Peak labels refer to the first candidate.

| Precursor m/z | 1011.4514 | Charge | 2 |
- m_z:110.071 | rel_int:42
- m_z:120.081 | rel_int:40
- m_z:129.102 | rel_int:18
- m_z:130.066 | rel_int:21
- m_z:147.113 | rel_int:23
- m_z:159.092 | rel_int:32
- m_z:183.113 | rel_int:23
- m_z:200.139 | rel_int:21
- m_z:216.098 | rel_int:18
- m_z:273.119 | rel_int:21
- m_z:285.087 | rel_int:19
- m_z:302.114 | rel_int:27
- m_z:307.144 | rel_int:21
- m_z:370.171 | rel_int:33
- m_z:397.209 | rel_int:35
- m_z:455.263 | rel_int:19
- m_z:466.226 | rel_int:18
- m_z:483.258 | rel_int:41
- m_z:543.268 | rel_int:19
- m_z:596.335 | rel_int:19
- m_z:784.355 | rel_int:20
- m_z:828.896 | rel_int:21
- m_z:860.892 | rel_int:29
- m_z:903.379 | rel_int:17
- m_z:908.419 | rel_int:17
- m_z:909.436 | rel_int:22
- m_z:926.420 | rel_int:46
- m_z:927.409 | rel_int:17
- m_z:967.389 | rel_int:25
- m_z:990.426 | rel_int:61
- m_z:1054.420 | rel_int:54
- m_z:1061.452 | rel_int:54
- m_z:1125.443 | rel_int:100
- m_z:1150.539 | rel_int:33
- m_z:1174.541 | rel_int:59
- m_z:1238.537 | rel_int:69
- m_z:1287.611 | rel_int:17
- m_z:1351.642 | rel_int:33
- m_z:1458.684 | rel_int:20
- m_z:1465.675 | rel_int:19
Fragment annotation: 147.113 -> y1 +K, 967.389 -> y8, 1054.420 -> y9 +S, 1125.443 -> y10 +A, 1238.537 -> y11 +L, 1351.642 -> y12 +L, 1465.675 -> y13 +N, 860.892 -> y16(2+) +PTG, 302.114 -> b2 +WD, 784.355 -> b7, 129.102 -> y1-H2O, 990.426 -> y9-CH4SO, 1061.452 -> y10-CH4SO, 1174.541 -> y11-CH4SO, 1458.684 -> y14-CH4SO, 828.896 -> y16-CH4SO(2+), 273.119 -> int(TGN), 370.171 -> int(PTGN), 483.258 -> int(PTGNL), 159.092 -> imm(W)
Candidate: WDPTGNLLASC(+57.02)SD(-18.01)DM(+15.99)TLK, probability 0.10; alternatively WDPTGNLLASC(+57.02)SDD(-18.01)M(+15.99)TLK, probability 0.10; alternatively WDPTGNLLASC(+57.02)SDDM(+15.99)T(-18.01)LK, probability 0.10; alternatively WDPTGNLLASC(+57.02)S(-18.01)DDM(+15.99)TLK, probability 0.05
These differ only in where the modification sits.

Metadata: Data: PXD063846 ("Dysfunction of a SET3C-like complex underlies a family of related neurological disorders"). The biological material was derived from Mus musculus. Sample details: strain: Flp-In T-REx 293; material: cells; genotype: TBLR1 knockout; treatment: bait: wild-type TBLR1-mCherry. Digestion enzyme: trypsin. Fragment ions were generated by HCD.